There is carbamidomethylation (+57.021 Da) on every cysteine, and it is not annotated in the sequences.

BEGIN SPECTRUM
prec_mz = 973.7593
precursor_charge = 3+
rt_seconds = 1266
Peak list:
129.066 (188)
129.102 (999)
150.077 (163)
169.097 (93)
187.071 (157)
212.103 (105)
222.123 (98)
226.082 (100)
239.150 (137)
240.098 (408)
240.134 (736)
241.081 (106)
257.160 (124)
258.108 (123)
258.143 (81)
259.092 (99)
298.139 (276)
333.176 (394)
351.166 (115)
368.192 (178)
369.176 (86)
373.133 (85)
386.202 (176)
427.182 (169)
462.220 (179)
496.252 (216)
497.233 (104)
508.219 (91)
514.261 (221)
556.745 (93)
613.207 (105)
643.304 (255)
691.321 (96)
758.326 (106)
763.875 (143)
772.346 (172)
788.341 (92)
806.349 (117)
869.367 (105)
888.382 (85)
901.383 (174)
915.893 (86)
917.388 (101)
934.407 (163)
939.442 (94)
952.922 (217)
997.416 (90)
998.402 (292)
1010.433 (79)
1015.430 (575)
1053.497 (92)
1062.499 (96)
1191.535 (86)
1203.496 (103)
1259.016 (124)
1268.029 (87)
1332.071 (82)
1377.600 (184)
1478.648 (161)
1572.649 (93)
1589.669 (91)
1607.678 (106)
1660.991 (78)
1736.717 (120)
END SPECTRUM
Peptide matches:
1. [+42.0106]-SQKQEEENPAEETGEEKQDTQEKEG | 99%
Error: +0.8 ppm
Share of listed intensity explained: 72%
Backbone bonds with an ion: 19 of 24
From protein: Alpha-endosulfine (ENSA, O43768)
Species: Homo sapiens
Measured neutral mass: 2918.256 Da
Residues the ladder does not order: S1-Q2, G14-E15, T20-Q21, K23-G25
Ion assignments: 240.13 int. EK-H2O, 1015.43 b(8), 240.10 b(2)-H2O, 333.18 y(3), 998.40 b(8)-NH3, 298.14 int. PAE, 643.30 b(5), 514.26 b(4), 952.92 y(17)(2+), 496.25 b(4)-H2O, 1377.60 y(12), 462.22 y(4), 368.19 b(3)-H2O, 386.20 b(3), 901.38 b(7), 772.35 b(6), 427.18 int. PAEE, 934.41 y(8), 1478.65 y(13), 187.07 y(2)-H2O, 1259.02 y(22)-NH3(2+), 257.16 int. QK, 258.11 b(2), 1736.72 y(15), 806.35 y(7), 1607.68 y(14), 241.08 b(2)-NH3, 212.10 int. NP, 497.23 b(4)-NH3, 1203.50 y(21)(2+), 917.39 y(8)-NH3, 259.09 int. EE, 691.32 y(6), 1062.50 y(9), 169.10 int. PA, 556.75 b(9)(2+), 788.34 y(7)-H2O, 1589.67 y(14)-H2O, 508.22 b(8)(2+), 997.42 b(8)-H2O, 1191.54 y(10), 369.18 b(3)-NH3, 373.13 int. EEN, 258.14 int. EK

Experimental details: The sample was obtained from Homo sapiens. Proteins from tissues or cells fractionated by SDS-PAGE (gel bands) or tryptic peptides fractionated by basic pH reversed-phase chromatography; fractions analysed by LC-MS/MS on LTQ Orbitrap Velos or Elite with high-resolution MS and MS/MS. Recorded for this sample: clinical group: histologically normal; time: fetal; material: testis; extract: basic reversed-phase peptide fractionation; method: basic reversed-phase fractionation, LTQ Orbitrap Elite; fraction: 19. Fragment ions were generated by HCD.